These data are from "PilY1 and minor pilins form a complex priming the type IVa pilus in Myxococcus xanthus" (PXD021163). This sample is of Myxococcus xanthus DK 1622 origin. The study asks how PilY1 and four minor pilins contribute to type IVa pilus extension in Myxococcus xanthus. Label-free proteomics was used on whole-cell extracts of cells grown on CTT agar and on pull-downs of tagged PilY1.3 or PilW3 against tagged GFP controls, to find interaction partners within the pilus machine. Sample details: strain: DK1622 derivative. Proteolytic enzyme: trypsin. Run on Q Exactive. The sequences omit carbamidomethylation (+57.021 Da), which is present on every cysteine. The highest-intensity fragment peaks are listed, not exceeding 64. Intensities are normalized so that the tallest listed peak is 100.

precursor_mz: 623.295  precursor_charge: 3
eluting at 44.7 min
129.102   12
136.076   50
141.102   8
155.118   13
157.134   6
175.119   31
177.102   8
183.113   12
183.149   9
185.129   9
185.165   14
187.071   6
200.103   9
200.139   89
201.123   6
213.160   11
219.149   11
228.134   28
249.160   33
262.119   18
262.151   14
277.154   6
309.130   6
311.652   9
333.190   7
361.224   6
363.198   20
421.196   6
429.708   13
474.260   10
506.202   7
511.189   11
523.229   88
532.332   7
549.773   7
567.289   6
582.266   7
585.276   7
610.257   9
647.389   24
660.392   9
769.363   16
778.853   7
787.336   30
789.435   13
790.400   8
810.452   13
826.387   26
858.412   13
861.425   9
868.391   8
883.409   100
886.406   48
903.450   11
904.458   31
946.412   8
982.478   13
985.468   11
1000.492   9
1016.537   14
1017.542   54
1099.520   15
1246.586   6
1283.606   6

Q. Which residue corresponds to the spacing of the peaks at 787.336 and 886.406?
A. A residue mass of 99.068, that of valine (V), matches the observed gap of 99.070.

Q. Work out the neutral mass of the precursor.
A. Neutral mass = 3 × (m/z − 1.00728) = 1866.863 Da.

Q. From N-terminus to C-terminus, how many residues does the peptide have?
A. 17 residues in total.

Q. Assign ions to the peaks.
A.
175.119: y1
262.151: y2
363.198: y3
523.229: y4
262.119: y4^2
311.652: y5^2
769.363: y6
826.387: y7
883.409: y8
982.478: y9
1283.606: y12
277.154: b2
585.276: b5
787.336: b7
886.406: b8
985.468: b9
1099.520: b11
1246.586: b12
506.202: y4-NH3
868.391: b8-H2O
249.160: a2
858.412: a8
200.139: int. IN-CO
228.134: int. IN
309.130: int. NGH
136.076: Imm-Y

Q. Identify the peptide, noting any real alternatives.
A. YINGHSDVVGGFVCTSR
Reliability: 99%
Competing matches: none

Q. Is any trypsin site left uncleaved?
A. Zero missed sites.

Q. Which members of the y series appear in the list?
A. y1, y2, y3, y4, y5, y6, y7, y8, y9 and y12.

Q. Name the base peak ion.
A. m/z: 883.409 | Ion: y8 | Description: the last 8 residues (GGFVCTSR), charge 1+

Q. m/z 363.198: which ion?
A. What appears at m/z 363.198 is y3, namely the last 3 residues (TSR), charge 1+.